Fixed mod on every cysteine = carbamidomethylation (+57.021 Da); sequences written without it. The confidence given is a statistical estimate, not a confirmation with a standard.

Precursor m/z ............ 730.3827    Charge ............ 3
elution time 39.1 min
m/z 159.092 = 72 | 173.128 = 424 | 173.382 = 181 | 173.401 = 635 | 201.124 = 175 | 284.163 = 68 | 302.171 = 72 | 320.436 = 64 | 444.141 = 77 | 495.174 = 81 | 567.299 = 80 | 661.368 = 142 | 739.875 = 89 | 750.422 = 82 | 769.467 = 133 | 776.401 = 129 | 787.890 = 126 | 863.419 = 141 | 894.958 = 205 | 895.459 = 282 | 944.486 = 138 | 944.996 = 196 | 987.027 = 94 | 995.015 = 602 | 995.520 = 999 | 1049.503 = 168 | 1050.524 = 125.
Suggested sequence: TVTVTLNPWKWSDGSAVTAR (fairly confident, 90%)
Elemental formula: C98H153N27O30
Intensity explained: 68%
From protein: Bacterial extracellular solute-binding protein (FEAC_02050, A0A0D8FX36)
Residues: 112-131
Precursor neutral mass: 2188.126 Da
Peak assignments:
m/z 159.092 = 72 W immonium | 173.128 = 424 a2 | 173.382 = 181 none | 173.401 = 635 none | 201.124 = 175 b2 | 284.163 = 68 b3-H2O | 302.171 = 72 b3 | 320.436 = 64 none | 444.141 = 77 none | 495.174 = 81 none | 567.299 = 80 none | 661.368 = 142 y7 | 739.875 = 89 none | 750.422 = 82 none | 769.467 = 133 none | 776.401 = 129 none | 787.890 = 126 y14(2+) | 863.419 = 141 y9 | 894.958 = 205 y16(2+) | 895.459 = 282 y16(2+) iso1 | 944.486 = 138 y17(2+) | 944.996 = 196 y17(2+) iso1 | 987.027 = 94 none | 995.015 = 602 y18(2+) | 995.520 = 999 b9-NH3 | 1049.503 = 168 y10 | 1050.524 = 125 none.

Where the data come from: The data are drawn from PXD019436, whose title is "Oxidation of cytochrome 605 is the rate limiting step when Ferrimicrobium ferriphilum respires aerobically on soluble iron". Taxonomy: Ferrimicrobium acidiphilum DSM 19497. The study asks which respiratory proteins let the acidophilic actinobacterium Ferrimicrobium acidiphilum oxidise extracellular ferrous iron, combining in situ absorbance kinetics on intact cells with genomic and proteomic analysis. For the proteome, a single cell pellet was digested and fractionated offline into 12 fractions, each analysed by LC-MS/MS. Experimental condition: run type: fraction series; strain: DSM 19497; material: cells; fraction: basic reverse phase fraction 03. Digestion of the proteins employed trypsin. Spectra from Orbitrap Fusion, fragmentation method HCD.